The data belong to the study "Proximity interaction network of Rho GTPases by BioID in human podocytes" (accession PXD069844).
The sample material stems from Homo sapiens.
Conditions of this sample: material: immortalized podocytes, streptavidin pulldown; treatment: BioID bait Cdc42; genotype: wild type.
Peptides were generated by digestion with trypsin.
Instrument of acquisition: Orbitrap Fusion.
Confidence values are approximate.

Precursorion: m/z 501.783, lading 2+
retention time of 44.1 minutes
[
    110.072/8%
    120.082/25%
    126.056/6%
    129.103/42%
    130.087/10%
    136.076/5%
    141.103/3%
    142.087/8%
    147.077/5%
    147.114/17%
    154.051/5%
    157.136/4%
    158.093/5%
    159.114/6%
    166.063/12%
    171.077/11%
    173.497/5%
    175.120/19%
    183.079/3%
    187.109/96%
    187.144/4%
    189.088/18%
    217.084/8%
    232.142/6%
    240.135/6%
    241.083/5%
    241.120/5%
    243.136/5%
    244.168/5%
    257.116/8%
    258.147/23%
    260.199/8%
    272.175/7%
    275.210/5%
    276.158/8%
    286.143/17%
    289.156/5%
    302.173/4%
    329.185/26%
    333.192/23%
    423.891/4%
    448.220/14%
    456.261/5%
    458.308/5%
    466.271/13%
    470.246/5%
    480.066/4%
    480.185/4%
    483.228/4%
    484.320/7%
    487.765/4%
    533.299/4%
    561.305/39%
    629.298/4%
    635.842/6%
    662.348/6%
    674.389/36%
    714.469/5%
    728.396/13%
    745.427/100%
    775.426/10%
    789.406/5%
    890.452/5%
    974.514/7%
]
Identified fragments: 175.12 [y1], 333.19 [y3], 448.22 [y4], 561.31 [y5], 674.39 [y6], 745.43 [y7], 466.27 [y8++], 258.15 [b2], 329.19 [b3], 158.09 [y1-NH3], 728.40 [y7-NH3], 240.14 [b2-H2O], 241.12 [b2-NH3], 484.32 [internal-K[Carboxymethyl]AIL]
Match: AK[Carboxymethyl]AILDASR, more likely than not
Observed mass: 1001.551 Da